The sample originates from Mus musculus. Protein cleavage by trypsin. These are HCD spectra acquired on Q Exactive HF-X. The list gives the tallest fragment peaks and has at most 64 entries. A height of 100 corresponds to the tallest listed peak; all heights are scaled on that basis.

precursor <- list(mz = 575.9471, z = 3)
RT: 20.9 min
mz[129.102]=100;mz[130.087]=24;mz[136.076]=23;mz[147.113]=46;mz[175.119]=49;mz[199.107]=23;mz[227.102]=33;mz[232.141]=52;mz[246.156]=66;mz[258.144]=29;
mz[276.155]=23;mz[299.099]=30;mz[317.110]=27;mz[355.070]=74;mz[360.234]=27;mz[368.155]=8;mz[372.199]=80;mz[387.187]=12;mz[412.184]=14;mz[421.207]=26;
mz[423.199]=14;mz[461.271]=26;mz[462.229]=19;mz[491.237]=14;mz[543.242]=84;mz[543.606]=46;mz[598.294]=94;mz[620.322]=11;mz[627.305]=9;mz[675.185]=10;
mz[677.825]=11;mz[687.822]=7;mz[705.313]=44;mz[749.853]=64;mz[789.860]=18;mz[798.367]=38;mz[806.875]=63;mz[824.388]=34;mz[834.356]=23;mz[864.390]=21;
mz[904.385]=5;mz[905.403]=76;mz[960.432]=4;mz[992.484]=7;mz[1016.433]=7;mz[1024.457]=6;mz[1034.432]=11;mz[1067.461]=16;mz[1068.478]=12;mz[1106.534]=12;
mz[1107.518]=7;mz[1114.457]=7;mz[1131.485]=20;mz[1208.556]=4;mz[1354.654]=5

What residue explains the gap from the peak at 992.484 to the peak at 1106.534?
Here the gap is 114.050, a match for asparagine (N) with its residue mass of 114.043.

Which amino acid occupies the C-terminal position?
Lysine, K.

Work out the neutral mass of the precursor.
1724.819 Da; that is (m/z − 1.00728) times 3.

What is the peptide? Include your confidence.
#1 INGSTFNKDESKEEK | 99%

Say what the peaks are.
- y1-H2O+, 129.102
- y1-NH3+, 130.087
- y1+, 147.113
- y2-H2O+, 258.144
- y2+, 276.155
- y3-H2O+, 387.187
- y5+, 620.322
- y10++, 627.305
- y11++, 677.825
- y13++, 749.853
- y14-NH3++, 798.367
- y14++, 806.875
- y7+, 864.390
- b9-NH3+, 960.432
- y8+, 992.484
- y9+, 1106.534
- y11+, 1354.654

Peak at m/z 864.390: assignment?
Peak m/z 864.390 -> y7+: the last 7 residues (DESKEEK), charge 1+.